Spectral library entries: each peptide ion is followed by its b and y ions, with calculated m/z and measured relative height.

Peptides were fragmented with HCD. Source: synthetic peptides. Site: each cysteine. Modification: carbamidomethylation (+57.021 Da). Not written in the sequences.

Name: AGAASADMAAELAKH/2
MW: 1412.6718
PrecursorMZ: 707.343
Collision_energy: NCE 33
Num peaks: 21
129.066 9 b2
156.077 100 y1
200.103 39 b3
271.140 8 b4
284.172 7 y2
355.209 7 y3
358.172 5 b5
370.208 2 y7++
468.293 6 y4
528.761 4 y10++
544.236 3 b7
597.336 9 y5
607.795 5 y12++
643.314 2 y13++
668.373 11 y6
739.410 14 y7
870.450 7 y8
985.477 14 y9
1056.514 13 y10
1143.546 16 y11
1214.583 5 y12

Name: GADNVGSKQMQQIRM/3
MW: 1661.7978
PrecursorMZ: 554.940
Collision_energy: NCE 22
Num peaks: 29
129.066 4 b2
150.058 2 y1
244.093 4 b3
274.155 1 y4++
306.159 2 y2
338.184 1 y5++
358.136 4 b4
403.704 1 y6++
419.243 2 y3
429.209 6 b9++
457.204 11 b5
467.733 1 y7++
494.729 1 b10++
514.226 1 b6
531.781 3 y8++
547.302 6 y4
558.759 1 b11++
575.297 6 y9++
603.808 100 y10++
622.788 1 b12++
653.342 15 y11++
675.361 5 y5
679.330 2 b13++
710.363 11 y12++
729.353 1 b8
767.877 14 y13++
806.401 2 y6
857.411 1 b9
934.460 1 y7

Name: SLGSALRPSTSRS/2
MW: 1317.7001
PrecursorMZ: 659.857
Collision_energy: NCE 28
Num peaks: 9
201.123 8 b2
258.145 2 b3
395.712 2 y7++
416.214 3 b5
531.289 4 y10++
607.336 33 b12++
616.341 100 y12++
634.315 21 y6
685.399 10 b7

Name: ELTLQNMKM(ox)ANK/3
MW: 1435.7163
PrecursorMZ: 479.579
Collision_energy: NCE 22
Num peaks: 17
147.113 3 y1
243.134 5 b2
261.156 1 y2
304.165 2 y5++
344.182 1 b3
369.685 2 y6++
426.707 19 y7++
479.755 83 b8++
490.736 79 y8++
547.278 58 y9++
588.791 5 b10++
597.802 100 y10++
607.323 1 y5
654.344 5 y11++
738.364 1 y6
852.407 2 y7
980.465 1 y8

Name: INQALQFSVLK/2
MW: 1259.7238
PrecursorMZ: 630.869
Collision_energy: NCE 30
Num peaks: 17
147.113 16 y1
228.134 46 b2
260.197 18 y2
356.193 28 b3
359.265 7 y3
417.758 2 y7++
427.230 21 b4
446.297 23 y4
517.306 4 y9++
540.314 4 b5
574.327 9 y10++
593.366 40 y5
721.424 59 y6
834.508 89 y7
905.545 100 y8
1033.604 63 y9
1147.647 22 y10

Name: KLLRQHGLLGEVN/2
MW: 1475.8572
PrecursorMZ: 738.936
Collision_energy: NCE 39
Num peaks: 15
133.061 56 y1
232.129 26 y2
242.186 5 b2
388.748 14 b6++
417.259 100 b7++
473.801 90 b8++
511.371 19 b4
530.343 24 b9++
558.854 32 b10++
623.375 33 b11++
776.489 24 b6
833.510 22 b7
946.594 20 b8
1116.700 8 b10
1245.743 12 b11